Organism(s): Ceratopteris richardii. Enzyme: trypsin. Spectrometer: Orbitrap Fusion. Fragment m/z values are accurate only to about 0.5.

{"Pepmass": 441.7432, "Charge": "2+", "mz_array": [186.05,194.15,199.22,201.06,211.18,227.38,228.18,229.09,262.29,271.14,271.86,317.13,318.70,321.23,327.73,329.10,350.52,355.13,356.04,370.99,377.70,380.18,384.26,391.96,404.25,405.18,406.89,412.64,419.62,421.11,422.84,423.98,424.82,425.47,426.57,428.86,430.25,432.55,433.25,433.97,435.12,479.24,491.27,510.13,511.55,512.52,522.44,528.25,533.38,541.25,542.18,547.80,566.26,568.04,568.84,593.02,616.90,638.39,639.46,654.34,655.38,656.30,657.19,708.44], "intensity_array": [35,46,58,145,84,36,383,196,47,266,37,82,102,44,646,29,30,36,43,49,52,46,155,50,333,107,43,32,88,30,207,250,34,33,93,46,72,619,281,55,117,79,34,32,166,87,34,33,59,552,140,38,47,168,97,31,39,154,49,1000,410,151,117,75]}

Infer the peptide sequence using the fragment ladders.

The neutral mass of the precursor (m/z 441.7432, 2+) is 881.472 Da.

Starting from water plus a proton (19.018), the y series reads from the C-terminus:
y? 317.13: +298.11 = an unresolved gap
y? 404.25: +87.12 = S
y? 541.25: +137.00 = H
y? 654.34: +113.09 = L/I
The whole peptide (MH+) lies 228.14 above the last y ion, matching a gap that could be D + L/I, or E + V, or M + P, or N + N

From the N-terminus, the b series, with one proton (1.007) as its origin:
b? 479.24: +478.23 = an unresolved gap
b? 566.26: +87.02 = S
b? 708.44: +142.18 = perhaps A + A
Remainder from the last b ion to MH+ minus water: 156.03 = R

That gives {228.14}LHS{142.18}R; these steps do not settle the rest. Each L may be isoleucine.

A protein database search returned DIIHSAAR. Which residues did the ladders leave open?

Gap 228.14 -> DI (228.111)
Gap 142.18 -> AA (142.074)
Total: 881.472 Da calculated, 881.472 Da from the precursor.

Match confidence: 0.99
What each peak is: 317.13 -> y3, 404.25 -> y4, 541.25 -> y5, 271.14 -> y5++, 654.34 -> y6, 327.73 -> y6++, 384.26 -> y7++, 479.24 -> b4, 566.26 -> b5, 708.44 -> b7, 228.18 -> y2-H2O, 211.18 -> b2-H2O, 201.06 -> a2, 432.55 -> p-H2O++, 405.18 -> y4 isotope, 542.18 -> y5 isotope, 655.38 -> y6 isotope